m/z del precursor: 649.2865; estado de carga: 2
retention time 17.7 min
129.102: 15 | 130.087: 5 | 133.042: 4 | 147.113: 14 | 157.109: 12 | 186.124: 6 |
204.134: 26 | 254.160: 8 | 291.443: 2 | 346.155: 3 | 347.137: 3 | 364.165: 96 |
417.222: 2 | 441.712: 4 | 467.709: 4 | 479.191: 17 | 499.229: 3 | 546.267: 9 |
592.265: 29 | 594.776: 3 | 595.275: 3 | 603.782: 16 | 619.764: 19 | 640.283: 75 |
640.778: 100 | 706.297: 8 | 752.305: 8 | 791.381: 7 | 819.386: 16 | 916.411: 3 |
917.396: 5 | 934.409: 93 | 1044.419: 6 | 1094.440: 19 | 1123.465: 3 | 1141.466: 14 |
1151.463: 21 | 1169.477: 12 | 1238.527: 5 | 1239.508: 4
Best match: RPYEC[Carbamidomethyl]IDC[Carbamidomethyl]GK
P(correct): 0.99
Mods: carbamidomethylation on C5 and carbamidomethylation on C8; Formula: C53H84N16O18S2; Mass error: -0.5 ppm; Intensity explained: 82%
Ion assignments:
y1-H2O+ 129.102
y1-NH3+ 130.087
imm C(cam) 133.042
y1+ 147.113
y2-H2O+ 186.124
y2+ 204.134
b2+ 254.160
y3-H2O+ 346.155
y3-NH3+ 347.137
y3+ 364.165
b3+ 417.222
b7++ 467.709
y4+ 479.191
b4+ 546.267
parent-H2O++ 640.283
parent-NH3++ 640.778
b5+ 706.297
y6+ 752.305
b6+ 819.386
b7+ 934.409
y8+ 1044.419
b8+ 1094.440
y9-H2O+ 1123.465
y9+ 1141.466
b9+ 1151.463

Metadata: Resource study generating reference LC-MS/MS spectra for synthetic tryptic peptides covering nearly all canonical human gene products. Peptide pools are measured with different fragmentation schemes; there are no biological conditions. The data were collected using HCD fragmentation. Source: synthetic peptides.